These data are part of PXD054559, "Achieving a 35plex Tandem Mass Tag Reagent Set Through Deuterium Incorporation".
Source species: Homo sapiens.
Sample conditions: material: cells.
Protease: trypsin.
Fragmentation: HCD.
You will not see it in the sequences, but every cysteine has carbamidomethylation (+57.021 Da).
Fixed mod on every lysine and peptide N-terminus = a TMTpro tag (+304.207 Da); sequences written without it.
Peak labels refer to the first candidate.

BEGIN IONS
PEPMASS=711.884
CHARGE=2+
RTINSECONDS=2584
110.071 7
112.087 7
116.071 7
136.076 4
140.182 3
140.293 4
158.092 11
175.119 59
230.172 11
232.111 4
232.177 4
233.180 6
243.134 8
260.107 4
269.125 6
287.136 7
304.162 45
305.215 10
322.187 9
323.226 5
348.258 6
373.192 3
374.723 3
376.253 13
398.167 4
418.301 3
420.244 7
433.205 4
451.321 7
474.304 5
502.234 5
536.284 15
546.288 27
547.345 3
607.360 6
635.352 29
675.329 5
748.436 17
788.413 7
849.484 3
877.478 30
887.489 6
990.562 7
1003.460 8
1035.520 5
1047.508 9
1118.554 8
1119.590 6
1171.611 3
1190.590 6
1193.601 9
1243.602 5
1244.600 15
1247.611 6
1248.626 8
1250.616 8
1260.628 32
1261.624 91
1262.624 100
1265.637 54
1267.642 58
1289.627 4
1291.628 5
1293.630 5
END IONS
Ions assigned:
- 175.119: y1 +R
- 304.162: y2 +E
- 433.205: y3 +E
- 546.288: y4 +L
- 675.329: y5 +E
- 788.413: y6 +L
- 887.489: y7 +V
- 1047.508: y8 +C
- 376.253: b1 +A
- 536.284: b2 +C
- 635.352: b3 +V
- 748.436: b4 +L
- 877.478: b5 +E
- 990.562: b6 +L
- 1119.590: b7 +E
- 158.092: y1-NH3
- 287.136: y2-NH3
- 348.258: a1
- 607.360: a3
- 849.484: a5
- 373.192: int. CVL
- 502.234: int. CVLE
- 112.087: imm(R-NH3)
- 305.215: intact tag
Candidates: {"ACVLELEER": 0.99}
Modified residues: only the fixed ones
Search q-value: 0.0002
Source protein: Kinesin-like protein KIFC1 (KIFC1, Q9BW19)
Protein positions: 211-219
Organism: Homo sapiens
Stretches of unproven order: none